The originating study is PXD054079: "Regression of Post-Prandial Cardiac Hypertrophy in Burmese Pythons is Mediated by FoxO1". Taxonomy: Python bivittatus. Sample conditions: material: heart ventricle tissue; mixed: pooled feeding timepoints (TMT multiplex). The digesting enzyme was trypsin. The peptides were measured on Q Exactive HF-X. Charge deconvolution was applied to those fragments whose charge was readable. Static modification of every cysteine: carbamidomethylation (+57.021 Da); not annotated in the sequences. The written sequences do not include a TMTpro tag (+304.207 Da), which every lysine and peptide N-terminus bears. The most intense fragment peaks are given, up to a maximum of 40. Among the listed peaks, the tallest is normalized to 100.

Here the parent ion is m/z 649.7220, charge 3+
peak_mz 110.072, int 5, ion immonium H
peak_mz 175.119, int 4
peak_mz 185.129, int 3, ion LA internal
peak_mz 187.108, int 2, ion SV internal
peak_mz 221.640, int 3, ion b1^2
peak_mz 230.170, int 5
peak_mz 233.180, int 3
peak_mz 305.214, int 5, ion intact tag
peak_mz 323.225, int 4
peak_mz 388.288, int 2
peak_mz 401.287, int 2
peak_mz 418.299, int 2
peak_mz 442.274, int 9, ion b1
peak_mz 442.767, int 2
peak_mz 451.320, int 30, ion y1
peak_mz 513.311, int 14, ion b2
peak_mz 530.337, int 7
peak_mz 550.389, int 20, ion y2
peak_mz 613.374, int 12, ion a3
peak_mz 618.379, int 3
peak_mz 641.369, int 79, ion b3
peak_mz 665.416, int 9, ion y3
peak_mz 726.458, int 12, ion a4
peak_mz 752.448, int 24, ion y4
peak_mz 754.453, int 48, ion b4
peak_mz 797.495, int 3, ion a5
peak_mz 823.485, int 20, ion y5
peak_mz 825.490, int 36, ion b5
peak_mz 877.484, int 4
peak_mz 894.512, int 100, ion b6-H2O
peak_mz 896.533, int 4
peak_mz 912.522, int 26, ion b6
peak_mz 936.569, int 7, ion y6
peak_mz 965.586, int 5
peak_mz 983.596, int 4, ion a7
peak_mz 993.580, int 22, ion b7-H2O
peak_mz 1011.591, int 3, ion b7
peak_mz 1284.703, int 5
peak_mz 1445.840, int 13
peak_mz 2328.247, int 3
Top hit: HAQLASVLASDVK
Confidence: 0.99
Precursor error: -0.2 ppm | Bonds covered: 12 of 12 | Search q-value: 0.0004 | Taxon: Python bivittatus | Neutral mass: 1946.144 Da